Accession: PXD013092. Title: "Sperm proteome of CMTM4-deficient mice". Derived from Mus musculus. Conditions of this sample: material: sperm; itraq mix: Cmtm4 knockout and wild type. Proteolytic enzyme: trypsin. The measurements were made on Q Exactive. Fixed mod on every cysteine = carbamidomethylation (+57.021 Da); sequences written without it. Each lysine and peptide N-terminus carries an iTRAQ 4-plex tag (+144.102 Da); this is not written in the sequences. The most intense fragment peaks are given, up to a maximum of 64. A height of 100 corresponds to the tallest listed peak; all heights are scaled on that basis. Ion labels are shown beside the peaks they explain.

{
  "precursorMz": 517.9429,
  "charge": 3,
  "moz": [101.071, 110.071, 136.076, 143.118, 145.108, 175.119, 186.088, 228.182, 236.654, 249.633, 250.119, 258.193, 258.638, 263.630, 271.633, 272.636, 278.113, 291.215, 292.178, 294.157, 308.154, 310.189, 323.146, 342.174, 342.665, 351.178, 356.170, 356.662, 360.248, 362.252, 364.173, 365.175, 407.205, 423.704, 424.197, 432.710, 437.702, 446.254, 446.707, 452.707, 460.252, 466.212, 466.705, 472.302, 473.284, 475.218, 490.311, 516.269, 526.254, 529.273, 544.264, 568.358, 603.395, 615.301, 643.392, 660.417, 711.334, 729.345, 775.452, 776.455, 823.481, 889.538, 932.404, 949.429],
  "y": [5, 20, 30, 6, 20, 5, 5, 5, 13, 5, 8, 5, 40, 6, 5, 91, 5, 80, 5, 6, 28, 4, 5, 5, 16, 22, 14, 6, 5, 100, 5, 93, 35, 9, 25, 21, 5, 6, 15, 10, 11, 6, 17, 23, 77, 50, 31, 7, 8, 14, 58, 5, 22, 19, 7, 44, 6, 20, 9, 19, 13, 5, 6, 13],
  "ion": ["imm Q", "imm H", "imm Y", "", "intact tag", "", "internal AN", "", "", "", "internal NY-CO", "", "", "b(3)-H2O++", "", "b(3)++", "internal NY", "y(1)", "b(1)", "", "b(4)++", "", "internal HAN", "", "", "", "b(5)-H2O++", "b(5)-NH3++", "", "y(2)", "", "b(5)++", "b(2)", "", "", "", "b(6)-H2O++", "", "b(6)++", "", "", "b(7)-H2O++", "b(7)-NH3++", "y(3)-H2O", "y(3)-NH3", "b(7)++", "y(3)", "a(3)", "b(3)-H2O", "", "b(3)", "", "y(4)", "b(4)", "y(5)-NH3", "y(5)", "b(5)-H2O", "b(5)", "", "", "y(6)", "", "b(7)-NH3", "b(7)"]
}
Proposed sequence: FN(+0.98)HANYGLQAK [very high]
Calculated monoisotopic mass: 1550.8085 Da
Precursor mass error: -1.1 ppm
Protein match: Flavin-containing monooxygenase (Gm4846, B2RWH8)
Residues whose order the peaks leave open: none